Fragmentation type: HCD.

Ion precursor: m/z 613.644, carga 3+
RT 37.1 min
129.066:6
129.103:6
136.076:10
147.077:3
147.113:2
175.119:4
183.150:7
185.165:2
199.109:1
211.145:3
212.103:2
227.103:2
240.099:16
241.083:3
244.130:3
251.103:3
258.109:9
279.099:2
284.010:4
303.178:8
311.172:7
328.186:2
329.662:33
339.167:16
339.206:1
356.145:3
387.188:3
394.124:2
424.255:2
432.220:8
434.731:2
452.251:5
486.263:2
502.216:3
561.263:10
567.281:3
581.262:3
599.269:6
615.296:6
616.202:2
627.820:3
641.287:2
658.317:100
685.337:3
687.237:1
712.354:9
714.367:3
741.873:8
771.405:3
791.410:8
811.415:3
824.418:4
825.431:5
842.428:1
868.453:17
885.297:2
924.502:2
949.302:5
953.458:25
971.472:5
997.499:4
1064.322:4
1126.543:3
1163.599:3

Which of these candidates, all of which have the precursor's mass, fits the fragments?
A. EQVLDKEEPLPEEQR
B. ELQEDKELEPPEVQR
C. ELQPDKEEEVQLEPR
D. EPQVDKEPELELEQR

(A)
Matched b and y ions: 18 for A, 2 for B, 1 for C and 4 for D.

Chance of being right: 99%
Interpreted peaks: 658.317 is y5 | 329.662 is y5 2+ | 953.458 is b8-H2O | 868.453 is y7 | 339.167 is b3-H2O | 240.099 is b2-H2O | 561.263 is y4 | 258.109 is b2 | 791.410 is y13 2+ | 303.178 is y2 | 432.220 is y3 | 741.873 is y12 2+ | 183.150 is internal PL-CO | 971.472 is b8 | 452.251 is b4-H2O | 824.418 is b7-H2O | 997.499 is y8 | 175.119 is y1 | 502.216 is internal DKEE | 685.337 is y11 2+ | 241.083 is b2-NH3 | 567.281 is b5-H2O | 387.188 is internal KEE | 356.145 is internal EEP | 1163.599 is b10-H2O | 771.405 is y6 | 244.130 is internal DK | 1126.543 is y9 | 211.145 is internal PL | 627.820 is y10 2+ | 328.186 is internal VLD | 227.103 is internal EP | 434.731 is y7 2+ | 641.287 is y5-NH3 | 842.428 is b7 | 199.109 is internal EP-CO